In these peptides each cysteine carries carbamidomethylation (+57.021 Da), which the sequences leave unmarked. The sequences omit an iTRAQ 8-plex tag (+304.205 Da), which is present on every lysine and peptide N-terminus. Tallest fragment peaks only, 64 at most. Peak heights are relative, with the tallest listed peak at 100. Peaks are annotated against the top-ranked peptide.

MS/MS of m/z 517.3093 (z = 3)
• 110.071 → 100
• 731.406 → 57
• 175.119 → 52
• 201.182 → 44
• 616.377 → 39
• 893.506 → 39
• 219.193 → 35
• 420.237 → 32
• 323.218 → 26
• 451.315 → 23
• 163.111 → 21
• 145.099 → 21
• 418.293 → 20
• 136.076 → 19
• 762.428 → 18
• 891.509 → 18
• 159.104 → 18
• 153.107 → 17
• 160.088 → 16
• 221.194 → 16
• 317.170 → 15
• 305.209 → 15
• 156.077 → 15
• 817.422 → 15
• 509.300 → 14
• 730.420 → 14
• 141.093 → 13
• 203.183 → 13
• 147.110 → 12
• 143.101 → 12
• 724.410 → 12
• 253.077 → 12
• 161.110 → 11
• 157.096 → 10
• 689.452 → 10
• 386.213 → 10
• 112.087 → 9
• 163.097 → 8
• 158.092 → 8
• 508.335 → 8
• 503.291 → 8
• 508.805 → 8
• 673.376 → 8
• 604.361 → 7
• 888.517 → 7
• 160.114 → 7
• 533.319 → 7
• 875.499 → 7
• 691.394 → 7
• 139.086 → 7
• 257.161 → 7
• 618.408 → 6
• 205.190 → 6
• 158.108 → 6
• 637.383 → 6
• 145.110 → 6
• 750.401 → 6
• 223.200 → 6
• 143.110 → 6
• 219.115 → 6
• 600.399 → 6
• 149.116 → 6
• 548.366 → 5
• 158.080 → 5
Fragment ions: [(451.315, "y1 +K"), (508.335, "y2 +G"), (637.383, "y3 +E"), (724.410, "y4 +S"), (418.293, "b1 +L"), (618.408, "b3 +LS"), (689.452, "b4 +A"), (600.399, "b3-H2O"), (110.071, "imm. H"), (305.209, "intact tag")]
Sequence: LLSAHSEGK (prob. 90%)
Theoretical neutral mass: 1548.9085 Da
Share of listed intensity explained: 20%
Bond coverage: 7 of 8
From protein: T-complex protein 1 subunit theta (C7M84_009137, A0A3R7QPD2)
Taxon: Penaeus vannamei
Precursor neutral mass: 1548.906 Da
Termini: one end was not made by the enzyme

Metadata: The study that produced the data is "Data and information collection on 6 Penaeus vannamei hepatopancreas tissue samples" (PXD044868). The origin of the sample is Penaeus vannamei. The sample: material: hepatopancreas; treatment: white spot syndrome virus infection; time: 12 h post infection. Digestion enzyme: trypsin. For these measurements the instrument was Q Exactive HF.